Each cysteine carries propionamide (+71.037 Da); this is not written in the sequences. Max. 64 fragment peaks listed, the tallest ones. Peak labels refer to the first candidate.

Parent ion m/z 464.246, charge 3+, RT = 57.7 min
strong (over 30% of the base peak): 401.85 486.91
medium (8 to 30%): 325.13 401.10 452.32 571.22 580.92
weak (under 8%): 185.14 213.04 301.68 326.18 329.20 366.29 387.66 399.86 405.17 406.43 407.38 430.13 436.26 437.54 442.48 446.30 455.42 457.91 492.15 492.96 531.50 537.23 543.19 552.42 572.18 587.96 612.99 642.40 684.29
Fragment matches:
b2-H2O 213.04
y9+++ 325.13
y6++ 366.29
y11+++ 387.66
b4-H2O 401.10
y7++ 401.85
y9++ 486.91
y10++ 552.42
b6-H2O 571.22
b6-H2O isotope 572.18
y11++ 580.92
Putative peptide: ETGMGIAEDKVIK 99%
Modifications: none | Share of listed intensity explained: 74% | Bond coverage: 5 of 12 | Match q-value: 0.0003 | Organism: Clostridioides difficile | Precursor neutral mass: 1389.716 Da | Order not fixed by the main ion series: E1-T2, G5-I6, E8-K13

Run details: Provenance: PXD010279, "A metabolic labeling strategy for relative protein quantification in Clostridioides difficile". In terms of species, the sample is from Clostridioides difficile 630. The sample: strain: 630Δerm; material: cells; extract: cytosolic protein fraction; medium: brain heart infusion (BHI) complex medium; time: late exponential phase; internal standard: 15N-labelled cells grown on 15N-CDCM. Proteolysis: trypsin. Measured on LTQ Orbitrap Velos (CID). Expect fragment mass errors of up to 0.5 m/z.